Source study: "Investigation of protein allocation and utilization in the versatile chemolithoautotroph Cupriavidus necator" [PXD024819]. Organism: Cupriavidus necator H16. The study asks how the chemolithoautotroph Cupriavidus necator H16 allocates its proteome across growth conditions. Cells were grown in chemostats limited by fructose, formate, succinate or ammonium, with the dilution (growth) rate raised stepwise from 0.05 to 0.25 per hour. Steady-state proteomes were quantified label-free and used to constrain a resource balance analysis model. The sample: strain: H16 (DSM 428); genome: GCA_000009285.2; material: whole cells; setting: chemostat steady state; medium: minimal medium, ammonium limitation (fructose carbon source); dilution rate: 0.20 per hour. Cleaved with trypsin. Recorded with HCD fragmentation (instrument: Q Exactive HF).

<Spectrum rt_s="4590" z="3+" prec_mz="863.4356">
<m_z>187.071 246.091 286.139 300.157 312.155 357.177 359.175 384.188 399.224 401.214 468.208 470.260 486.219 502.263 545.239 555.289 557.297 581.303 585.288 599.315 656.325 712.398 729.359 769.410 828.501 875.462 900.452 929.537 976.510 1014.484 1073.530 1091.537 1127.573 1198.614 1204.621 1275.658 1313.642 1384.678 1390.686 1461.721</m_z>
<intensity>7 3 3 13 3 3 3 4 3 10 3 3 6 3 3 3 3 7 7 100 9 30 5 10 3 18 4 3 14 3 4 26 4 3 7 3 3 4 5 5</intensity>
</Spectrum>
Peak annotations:
187.071 b2
246.091 int(MN)
286.139 int(GEV)
300.157 b3
357.177 b4
359.175 int(IMN)
384.188 y3-NH3
399.224 int(LGEV)
401.214 y3
468.208 b5-H2O
486.219 b5
502.263 y4
557.297 a6
581.303 y5-H2O
585.288 b6
599.315 y5
656.325 b7
712.398 y6
769.410 b8
875.462 y7
900.452 b9
976.510 y8
1014.484 b10
1073.530 y9-H2O
1091.537 y9
1127.573 b11
1198.614 b12
1204.621 y10
1275.658 y11
1313.642 b13
1384.678 b14
1390.686 y12
1461.721 y13
Proposed sequence: GELGEVAIMNLADALDTYIPTPER
Probability correct: 0.99
Chemical formula: C113H182N28O39S
Explained intensity: 94%
Cleavages seen: 20 of 23
Protein match: Elongation factor Tu (tuf1, Q0K5Z9)